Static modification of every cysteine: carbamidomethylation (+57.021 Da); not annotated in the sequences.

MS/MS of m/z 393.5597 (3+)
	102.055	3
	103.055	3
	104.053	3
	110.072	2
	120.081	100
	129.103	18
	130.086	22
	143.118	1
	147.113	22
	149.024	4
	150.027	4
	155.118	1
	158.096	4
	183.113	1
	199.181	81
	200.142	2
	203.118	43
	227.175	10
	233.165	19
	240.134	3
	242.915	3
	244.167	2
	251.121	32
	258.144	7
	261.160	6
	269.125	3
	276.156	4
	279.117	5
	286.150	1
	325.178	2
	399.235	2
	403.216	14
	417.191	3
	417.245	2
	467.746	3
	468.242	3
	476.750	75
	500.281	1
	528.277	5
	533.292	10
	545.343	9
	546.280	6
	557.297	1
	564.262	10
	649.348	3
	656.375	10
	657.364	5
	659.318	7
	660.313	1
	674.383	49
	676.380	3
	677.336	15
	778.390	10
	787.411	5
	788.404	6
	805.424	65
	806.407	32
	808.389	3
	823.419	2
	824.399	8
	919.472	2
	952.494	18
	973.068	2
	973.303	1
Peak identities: 147.113 -> y1+ | 276.156 -> y2+ | 545.343 -> y4+ | 674.383 -> y5+ | 805.424 -> y6+ | 403.216 -> y6++ | 952.494 -> y7+ | 476.750 -> y7++ | 533.292 -> y8++ | 227.175 -> b2+ | 129.103 -> y1-H2O+ | 130.086 -> y1-NH3+ | 258.144 -> y2-H2O+ | 656.375 -> y5-H2O+ | 787.411 -> y6-H2O+ | 788.404 -> y6-NH3+ | 467.746 -> y7-H2O++ | 199.181 -> a2+ | 233.165 -> internal IF-CO | 251.121 -> internal FM-CO | 261.160 -> internal IF | 279.117 -> internal FM | 286.150 -> internal ER | 399.235 -> internal ERI | 417.191 -> internal MER | 528.277 -> internal ERIE | 564.262 -> internal FMER | 102.055 -> Imm-E | 104.053 -> Imm-M | 120.081 -> Imm-F
Top hit: LIFMERIEK - 0.99
PTMs: none
Mass error: +3.7 ppm
Share of listed intensity explained: 77%
Protein's organism: Homo sapiens

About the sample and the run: Organism of origin: Homo sapiens. Recorded for this sample: method: Q Exactive, LC-MS/MS. Protease used: trypsin. Precursor fragmentation: HCD.